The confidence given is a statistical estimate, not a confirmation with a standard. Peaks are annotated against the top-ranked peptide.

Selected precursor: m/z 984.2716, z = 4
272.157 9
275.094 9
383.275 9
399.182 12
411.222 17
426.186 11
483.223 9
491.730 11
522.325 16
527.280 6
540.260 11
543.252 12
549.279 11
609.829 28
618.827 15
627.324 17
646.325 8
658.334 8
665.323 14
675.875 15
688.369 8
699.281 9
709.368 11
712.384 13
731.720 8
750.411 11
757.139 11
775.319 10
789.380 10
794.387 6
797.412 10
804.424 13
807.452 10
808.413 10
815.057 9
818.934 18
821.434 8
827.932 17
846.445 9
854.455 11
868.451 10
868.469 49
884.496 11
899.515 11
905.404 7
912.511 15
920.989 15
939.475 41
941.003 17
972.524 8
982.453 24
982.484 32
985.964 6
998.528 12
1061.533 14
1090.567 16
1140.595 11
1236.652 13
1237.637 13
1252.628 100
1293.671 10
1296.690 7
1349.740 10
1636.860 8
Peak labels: y10 = 1252.628, y14 = 1636.860, y14^2+ = 818.934, y15^2+ = 868.469, y21^2+ = 1140.595, b9 = 939.475, b12 = 1236.652, b13 = 1349.740, internal-PQEQ = 483.223
Candidate: LPDSDIGQIPTVIFGTVSGMIGVIASLPQEQYAFLEK
Confidence in the match: 60%
Other contenders: another sequence or form (confidence 40%)
Measured neutral mass: 3933.057 Da

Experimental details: The sample is from Arabidopsis thaliana. Experimental condition: extract: IgG bead affinity purification, in-gel tryptic digest. Digestion of the proteins employed trypsin. Run on maXis.